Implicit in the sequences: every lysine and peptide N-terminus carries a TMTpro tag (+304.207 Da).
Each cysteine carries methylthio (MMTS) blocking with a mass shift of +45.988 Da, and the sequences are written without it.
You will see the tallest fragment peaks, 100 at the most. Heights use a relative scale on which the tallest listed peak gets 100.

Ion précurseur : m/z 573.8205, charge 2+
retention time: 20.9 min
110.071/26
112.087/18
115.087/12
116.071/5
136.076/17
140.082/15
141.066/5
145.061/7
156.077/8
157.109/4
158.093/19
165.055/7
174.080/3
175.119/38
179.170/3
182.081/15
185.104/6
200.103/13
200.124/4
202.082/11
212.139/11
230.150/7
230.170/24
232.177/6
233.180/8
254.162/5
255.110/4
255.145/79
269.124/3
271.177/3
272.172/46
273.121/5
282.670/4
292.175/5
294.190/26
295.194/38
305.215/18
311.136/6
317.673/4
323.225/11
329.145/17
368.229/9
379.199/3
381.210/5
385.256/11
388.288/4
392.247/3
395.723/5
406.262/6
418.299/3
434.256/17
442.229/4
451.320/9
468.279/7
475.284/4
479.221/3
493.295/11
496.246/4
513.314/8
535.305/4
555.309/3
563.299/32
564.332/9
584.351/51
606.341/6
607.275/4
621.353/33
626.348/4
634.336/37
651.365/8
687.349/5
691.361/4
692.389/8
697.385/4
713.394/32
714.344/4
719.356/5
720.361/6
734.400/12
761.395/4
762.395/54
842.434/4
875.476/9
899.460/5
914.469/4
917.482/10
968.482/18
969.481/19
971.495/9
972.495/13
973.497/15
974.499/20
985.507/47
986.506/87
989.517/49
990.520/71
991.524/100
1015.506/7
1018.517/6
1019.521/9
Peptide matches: {"EEQALPR": "near certain, 98%"}
PTMs: only the fixed ones; Molecular formula: C43[13C]7H84N12[15N]2O16; Share of listed intensity explained: 33%; Backbone bonds with an ion: 6 of 6; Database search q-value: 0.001; Precursor neutral mass: 1145.626 Da; Stretches of unproven order: none
Peak labels:
* 112.087 = imm(R-NH3)
* 157.109 = y1-H2O
* 158.093 = y1-NH3
* 175.119 = y1
* 254.162 = y2-H2O
* 255.145 = y2-NH3
* 272.172 = y2
* 305.215 = whole tag
* 311.136 = int. EQA-H2O
* 329.145 = int. EQA
* 368.229 = y3-NH3
* 385.256 = y3
* 406.262 = a1
* 434.256 = b1
* 442.229 = int. EQAL
* 535.305 = a2
* 563.299 = b2
* 584.351 = y5
* 691.361 = b3
* 713.394 = y6
* 734.400 = a4
* 762.395 = b4
* 875.476 = b5

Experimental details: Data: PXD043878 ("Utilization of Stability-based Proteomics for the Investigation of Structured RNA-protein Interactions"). Sample origin: Homo sapiens. Sample details: strain: LNCaP; material: nuclear lysate. Protease: trypsin. These are HCD spectra acquired on Orbitrap Exploris 480.